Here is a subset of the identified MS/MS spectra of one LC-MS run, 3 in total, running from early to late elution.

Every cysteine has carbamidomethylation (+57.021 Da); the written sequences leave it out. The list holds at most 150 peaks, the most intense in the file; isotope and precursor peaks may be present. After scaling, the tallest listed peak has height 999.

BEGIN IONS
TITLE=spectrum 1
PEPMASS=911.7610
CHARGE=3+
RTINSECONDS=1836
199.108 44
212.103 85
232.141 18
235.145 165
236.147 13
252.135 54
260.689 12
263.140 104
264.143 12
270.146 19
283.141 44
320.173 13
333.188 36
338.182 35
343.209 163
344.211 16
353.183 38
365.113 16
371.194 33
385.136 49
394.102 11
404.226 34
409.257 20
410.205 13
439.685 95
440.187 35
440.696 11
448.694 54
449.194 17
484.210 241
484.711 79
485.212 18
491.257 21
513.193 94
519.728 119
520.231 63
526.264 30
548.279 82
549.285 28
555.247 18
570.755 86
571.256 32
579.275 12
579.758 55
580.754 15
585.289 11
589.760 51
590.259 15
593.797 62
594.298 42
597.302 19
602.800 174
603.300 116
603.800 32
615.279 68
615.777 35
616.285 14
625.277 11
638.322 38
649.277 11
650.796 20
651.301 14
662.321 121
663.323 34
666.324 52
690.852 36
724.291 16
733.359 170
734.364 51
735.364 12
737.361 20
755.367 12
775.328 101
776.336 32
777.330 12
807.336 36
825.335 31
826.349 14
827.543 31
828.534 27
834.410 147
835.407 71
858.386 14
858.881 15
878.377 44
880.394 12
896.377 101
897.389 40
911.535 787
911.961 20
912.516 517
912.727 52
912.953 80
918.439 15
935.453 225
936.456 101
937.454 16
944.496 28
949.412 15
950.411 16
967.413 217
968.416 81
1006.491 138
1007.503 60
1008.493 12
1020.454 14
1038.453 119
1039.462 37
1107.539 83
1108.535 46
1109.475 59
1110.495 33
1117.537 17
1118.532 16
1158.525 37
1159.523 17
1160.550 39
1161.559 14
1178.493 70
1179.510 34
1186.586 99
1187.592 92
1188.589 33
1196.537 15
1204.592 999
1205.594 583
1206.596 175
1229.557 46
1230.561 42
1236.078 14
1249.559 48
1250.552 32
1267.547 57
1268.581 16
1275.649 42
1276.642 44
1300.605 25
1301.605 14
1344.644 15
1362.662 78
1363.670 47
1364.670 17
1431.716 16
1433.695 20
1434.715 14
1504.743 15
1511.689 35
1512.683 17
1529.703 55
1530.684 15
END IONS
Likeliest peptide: YVPN(deam)GDQPGGTAAAASAPTATTANGSATGR
Match probability: 90%
PTMs: deamidation on N4
Elemental formula: C112H177N35O45
Calculated mass: 2732.2638 Da
Error: -1.0 ppm
Backbone bonds with an ion: 18 of 29
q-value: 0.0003
Species: Frankia alni
Peaks accounted for: 199.108 is int. PT; 212.103 is int. PGG; 232.141 is y2; 235.145 is a2; 236.147 is a2+i; 252.135 is int. APT-H2O; 263.140 is b2; 264.143 is b2+i; 270.146 is int. APT; 283.141 is int. QPG; 333.188 is y3; 371.194 is int. PTAT; 385.136 is int. PN(deam)GD; 404.226 is y4; 491.257 is y5; 513.193 is int. PN(deam)GDQ; 548.279 is y6; 549.285 is y6+i; 593.797 is y13-H2O^2; 594.298 is y13-H2O^2+i; 602.800 is y13^2; 603.300 is y13^2+i; 603.800 is y13^2+2i; 638.322 is y14^2; 662.321 is y7; 663.323 is y7+i; 733.359 is y8; 734.364 is y8+i; 735.364 is y8+2i; 775.328 is b7; 776.336 is b7+i; 834.410 is y9; 835.407 is y9+i; 918.439 is y10-NH3; 935.453 is y10; 936.456 is y10+i; 937.454 is y10+2i; 1006.491 is y11; 1107.539 is y12; 1108.535 is y12+i; 1186.586 is y13-H2O; 1187.592 is y13-H2O+i; 1188.589 is y13-H2O+2i; 1204.592 is y13; 1205.594 is y13+i; 1206.596 is y13+2i; 1229.557 is b13; 1230.561 is b13+i; 1236.078 is y28^2; 1344.644 is y15-H2O; 1362.662 is y15; 1363.670 is y15+i; 1364.670 is y15+2i; 1433.695 is y16; 1504.743 is y17; 1511.689 is b17-H2O; 1512.683 is b17-H2O+i; 1529.703 is b17

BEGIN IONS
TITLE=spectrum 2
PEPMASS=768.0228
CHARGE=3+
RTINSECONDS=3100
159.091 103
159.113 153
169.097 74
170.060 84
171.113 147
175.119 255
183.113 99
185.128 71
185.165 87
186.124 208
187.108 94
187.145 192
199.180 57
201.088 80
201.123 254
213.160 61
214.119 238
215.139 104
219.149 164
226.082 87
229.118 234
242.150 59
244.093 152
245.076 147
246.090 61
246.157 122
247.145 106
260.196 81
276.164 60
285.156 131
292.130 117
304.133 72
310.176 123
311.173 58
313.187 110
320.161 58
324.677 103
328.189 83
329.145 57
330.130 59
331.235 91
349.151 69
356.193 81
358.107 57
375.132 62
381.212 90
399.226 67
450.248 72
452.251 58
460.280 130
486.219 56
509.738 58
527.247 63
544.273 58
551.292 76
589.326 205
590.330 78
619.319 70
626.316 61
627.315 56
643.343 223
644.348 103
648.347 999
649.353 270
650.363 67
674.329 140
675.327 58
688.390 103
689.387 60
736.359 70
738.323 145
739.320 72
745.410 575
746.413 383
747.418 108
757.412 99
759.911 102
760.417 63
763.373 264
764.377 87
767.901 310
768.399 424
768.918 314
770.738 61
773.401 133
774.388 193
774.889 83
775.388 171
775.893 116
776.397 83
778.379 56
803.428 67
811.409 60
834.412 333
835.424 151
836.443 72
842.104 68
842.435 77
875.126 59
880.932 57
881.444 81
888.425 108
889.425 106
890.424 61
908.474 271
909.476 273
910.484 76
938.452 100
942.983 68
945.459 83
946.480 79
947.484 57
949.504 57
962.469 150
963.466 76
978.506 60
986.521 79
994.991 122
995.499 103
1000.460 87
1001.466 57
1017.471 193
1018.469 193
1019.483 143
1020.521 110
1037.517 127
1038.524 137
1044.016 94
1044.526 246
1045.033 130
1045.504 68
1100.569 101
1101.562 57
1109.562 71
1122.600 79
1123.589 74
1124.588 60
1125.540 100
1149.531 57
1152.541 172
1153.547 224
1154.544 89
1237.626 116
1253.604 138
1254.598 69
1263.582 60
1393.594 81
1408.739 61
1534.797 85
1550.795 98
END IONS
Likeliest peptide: KSVDNVMNEMDEYGVEEALK picked at isotope +2
Match probability: 99%
PTMs: none
Elemental formula: C96H154N24O37S2
Calculated mass: 2299.0348 Da
Backbone bonds with an ion: 14 of 19
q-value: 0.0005
Species: Frankia alni
Peaks accounted for: 260.196 is y2; 320.161 is int. YGV; 329.145 is int. VDN; 330.130 is int. EEA; 331.235 is y3; 375.132 is int. MNE; 460.280 is y4; 527.247 is b5-NH3; 544.273 is b5; 589.326 is y5; 590.330 is y5+i; 626.316 is b6-NH3; 627.315 is b6-NH3+i; 643.343 is b6; 644.348 is b6+i; 688.390 is y6; 689.387 is y6+i; 745.410 is y7; 746.413 is y7+i; 747.418 is y7+2i; 774.388 is b7; 775.388 is b7+i; 776.397 is b7+2i; 888.425 is b8; 889.425 is b8+i; 890.424 is b8+2i; 908.474 is y8; 909.476 is y8+i; 910.484 is y8+2i; 1017.471 is b9; 1018.469 is b9+i; 1037.517 is y9; 1038.524 is y9+i; 1152.541 is y10; 1153.547 is y10+i; 1154.544 is y10+2i

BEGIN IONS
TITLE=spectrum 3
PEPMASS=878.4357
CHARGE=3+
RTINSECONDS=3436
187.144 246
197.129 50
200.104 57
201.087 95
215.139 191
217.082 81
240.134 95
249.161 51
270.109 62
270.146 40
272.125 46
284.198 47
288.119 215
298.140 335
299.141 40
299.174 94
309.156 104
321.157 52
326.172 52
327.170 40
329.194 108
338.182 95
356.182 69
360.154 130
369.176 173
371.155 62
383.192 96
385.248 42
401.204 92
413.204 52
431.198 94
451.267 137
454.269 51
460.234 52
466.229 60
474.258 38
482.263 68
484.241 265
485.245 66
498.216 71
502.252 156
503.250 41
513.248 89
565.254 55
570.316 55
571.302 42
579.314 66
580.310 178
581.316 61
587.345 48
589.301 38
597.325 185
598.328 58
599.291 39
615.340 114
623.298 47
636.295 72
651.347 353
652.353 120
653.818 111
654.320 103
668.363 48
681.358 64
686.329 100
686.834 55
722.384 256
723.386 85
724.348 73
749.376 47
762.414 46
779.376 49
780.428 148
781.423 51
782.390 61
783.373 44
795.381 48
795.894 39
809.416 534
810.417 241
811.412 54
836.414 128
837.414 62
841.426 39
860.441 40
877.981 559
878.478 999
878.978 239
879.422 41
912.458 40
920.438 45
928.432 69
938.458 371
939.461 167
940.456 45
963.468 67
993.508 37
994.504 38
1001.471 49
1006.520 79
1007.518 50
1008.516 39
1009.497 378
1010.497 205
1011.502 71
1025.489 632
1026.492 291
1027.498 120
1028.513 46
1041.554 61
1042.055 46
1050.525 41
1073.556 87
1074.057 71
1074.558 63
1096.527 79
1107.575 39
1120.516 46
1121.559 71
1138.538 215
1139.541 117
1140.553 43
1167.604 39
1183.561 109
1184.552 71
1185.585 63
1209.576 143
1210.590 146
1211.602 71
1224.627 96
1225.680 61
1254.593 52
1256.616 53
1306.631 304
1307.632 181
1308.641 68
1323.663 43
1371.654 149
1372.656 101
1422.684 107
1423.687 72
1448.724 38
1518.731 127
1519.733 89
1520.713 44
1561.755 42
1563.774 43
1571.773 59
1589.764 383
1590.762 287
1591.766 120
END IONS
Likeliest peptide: QAVPLDGVPFDAPAASAPGFTYMPGR picked at isotope +1
Match probability: 99%
PTMs: none
Elemental formula: C120H178N30O35S
Calculated mass: 2631.2792 Da
Backbone bonds with an ion: 14 of 25
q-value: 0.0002
Species: Frankia alni
Peaks accounted for: 200.104 is b2; 240.134 is int. APA; 272.125 is int. DGV; 299.174 is b3; 326.172 is int. PLD; 327.170 is int. PAAS; 329.194 is y3; 360.154 is int. PFD; 369.176 is int. DGVP; 383.192 is int. PLDG; 460.234 is y4; 482.263 is int. PLDGV; 513.248 is y9^2; 579.314 is int. PLDGVP; 623.298 is y5; 681.358 is b7; 724.348 is y6; 762.414 is b8-H2O; 780.428 is b8; 928.432 is y8; 1025.489 is y9; 1026.492 is y9+i; 1027.498 is y9+2i; 1096.527 is y10; 1121.559 is b11-H2O; 1183.561 is y11; 1254.593 is y12; 1422.684 is y14; 1423.687 is y14+i

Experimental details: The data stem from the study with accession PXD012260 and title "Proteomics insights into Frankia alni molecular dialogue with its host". The biological source of the sample is Frankia alni ACN14a. Conditions of this sample: strain: ACN14a. Proteolysis: trypsin. Mass spectrometer: Q Exactive.